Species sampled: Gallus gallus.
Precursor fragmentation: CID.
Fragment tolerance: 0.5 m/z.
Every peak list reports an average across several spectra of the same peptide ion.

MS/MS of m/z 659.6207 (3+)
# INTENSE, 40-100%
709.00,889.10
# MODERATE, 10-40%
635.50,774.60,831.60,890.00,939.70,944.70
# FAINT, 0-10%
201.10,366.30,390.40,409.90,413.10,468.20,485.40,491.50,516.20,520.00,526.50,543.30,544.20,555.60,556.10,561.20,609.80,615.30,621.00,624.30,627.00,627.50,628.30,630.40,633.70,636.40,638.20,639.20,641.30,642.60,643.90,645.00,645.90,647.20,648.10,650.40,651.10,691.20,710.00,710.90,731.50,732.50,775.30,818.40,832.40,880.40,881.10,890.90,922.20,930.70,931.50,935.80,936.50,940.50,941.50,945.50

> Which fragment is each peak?
731.50 y(6) | 366.30 y(6)(2+) | 818.40 y(7) | 409.90 y(7)(2+) | 520.00 y(9)(2+) | 555.60 y(10)(2+) | 635.50 y(11)(2+) | 709.00 y(12)(2+) | 774.60 y(13)(2+) | 831.60 y(14)(2+) | 889.10 y(15)(2+) | 939.70 y(16)(2+) | 561.20 b(5) | 627.00 y(16)(3+) or y(11)-17(2+) | 732.50 y(6) isotope

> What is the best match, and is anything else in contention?
- VTDNMFC[Carbamidomethyl]AGYSPEDSKR, near certain, 99%

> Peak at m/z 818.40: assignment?
The annotation at m/z 818.40 is y(7), which stands for the last 7 residues (SPEDSKR), charge 1+.

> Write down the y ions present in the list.
y6, y7, y9, y10, y11, y12, y13, y14, y15 and y16.

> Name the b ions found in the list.
b5.